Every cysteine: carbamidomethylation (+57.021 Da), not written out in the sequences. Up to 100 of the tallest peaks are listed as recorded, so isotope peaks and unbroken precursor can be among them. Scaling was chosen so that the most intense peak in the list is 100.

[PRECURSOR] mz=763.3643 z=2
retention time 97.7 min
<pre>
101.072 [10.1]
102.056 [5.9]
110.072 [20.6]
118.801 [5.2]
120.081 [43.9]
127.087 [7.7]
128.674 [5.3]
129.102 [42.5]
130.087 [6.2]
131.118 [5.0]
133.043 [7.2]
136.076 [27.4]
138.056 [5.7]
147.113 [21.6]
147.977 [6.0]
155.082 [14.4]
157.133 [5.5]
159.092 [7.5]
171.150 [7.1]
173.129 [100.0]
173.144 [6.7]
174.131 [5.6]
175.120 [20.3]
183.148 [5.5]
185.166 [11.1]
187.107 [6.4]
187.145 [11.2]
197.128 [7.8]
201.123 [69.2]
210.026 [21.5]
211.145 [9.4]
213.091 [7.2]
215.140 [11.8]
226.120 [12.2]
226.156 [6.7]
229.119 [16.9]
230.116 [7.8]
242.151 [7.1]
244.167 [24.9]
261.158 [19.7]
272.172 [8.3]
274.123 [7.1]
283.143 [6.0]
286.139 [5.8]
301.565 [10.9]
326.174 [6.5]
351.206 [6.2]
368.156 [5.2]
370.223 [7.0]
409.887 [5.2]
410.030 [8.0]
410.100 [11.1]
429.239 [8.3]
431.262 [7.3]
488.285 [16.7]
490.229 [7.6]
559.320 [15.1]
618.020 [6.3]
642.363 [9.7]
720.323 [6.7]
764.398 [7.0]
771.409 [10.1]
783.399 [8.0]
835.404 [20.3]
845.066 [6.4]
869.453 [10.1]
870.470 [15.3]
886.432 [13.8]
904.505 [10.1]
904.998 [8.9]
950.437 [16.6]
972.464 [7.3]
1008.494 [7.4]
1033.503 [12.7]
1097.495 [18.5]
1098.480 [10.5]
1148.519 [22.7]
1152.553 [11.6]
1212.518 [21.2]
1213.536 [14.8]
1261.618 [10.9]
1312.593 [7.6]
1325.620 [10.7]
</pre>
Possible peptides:
  SIIDFDEM[Oxidation]AGGLNK (prob. 99%)
Chemical formula: C65H104N16O24S | Precursor mass error: +0.7 ppm | Explained intensity: 48% | Bond coverage: 10 of 13 | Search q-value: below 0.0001 | Protein: Signal recognition particle 54 kDa protein (DPMN_087353, A0A9D4QW16) | Residues: 58-71 | Stretches of unproven order: S1-I2, E7-M8, G11-L12
Fragment annotation:
102.056 → imm(E)
120.081 → imm(F)
129.102 → y(1)-H2O
130.087 → y(1)-NH3
147.113 → y(1)
173.129 → a(2)
174.131 → a(2) isotope
201.123 → b(2)
261.158 → y(2)
429.239 → b(4)
431.262 → y(4)
488.285 → y(5)
559.320 → y(6)
642.363 → y(7)-CH4SO
835.404 → y(8)
886.432 → y(9)-CH4SO
950.437 → y(9)
1033.503 → y(10)-CH4SO
1097.495 → y(10)
1148.519 → y(11)-CH4SO
1212.518 → y(11)
1261.618 → y(12)-CH4SO
1325.620 → y(12)

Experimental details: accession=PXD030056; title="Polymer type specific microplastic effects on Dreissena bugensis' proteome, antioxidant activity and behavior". The biological source of the sample is Dreissena rostriformis bugensis. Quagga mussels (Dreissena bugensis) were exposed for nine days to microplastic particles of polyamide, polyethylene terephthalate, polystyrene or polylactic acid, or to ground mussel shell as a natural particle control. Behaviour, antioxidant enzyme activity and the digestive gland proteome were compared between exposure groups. Conditions of this sample: material: digestive gland. Digestion protease: trypsin. Acquisition instrument: Q Exactive HF-X.